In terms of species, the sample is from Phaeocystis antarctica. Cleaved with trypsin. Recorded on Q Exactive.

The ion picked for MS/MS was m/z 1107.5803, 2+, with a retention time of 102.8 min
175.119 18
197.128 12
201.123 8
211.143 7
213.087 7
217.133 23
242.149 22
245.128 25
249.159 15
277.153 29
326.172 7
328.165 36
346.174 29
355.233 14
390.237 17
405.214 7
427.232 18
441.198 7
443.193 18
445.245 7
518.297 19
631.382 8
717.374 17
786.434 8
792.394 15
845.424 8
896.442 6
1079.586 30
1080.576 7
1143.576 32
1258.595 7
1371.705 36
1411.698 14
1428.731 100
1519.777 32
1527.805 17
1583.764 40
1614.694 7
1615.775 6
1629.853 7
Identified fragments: 175.119 y1, 1143.576 y11, 1258.595 y12, 1583.764 y15, 792.394 y15^2+, 277.153 b2, 390.237 b3, 518.297 b4, 631.382 b5, 1079.586 y11-CH4SO, 1519.777 y15-CH4SO, 249.159 a2, 242.149 int. AAV, 326.172 int. PLD, 355.233 int. LLQ, 441.198 int. PLDD
Matches:
1) YLLQLPLDDPTGPAAVLM[+15.9949]DR, probability 0.90
Precursor error: +2.6 ppm; Bond coverage: 7 of 19; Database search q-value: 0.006; Neutral mass: 2213.146 Da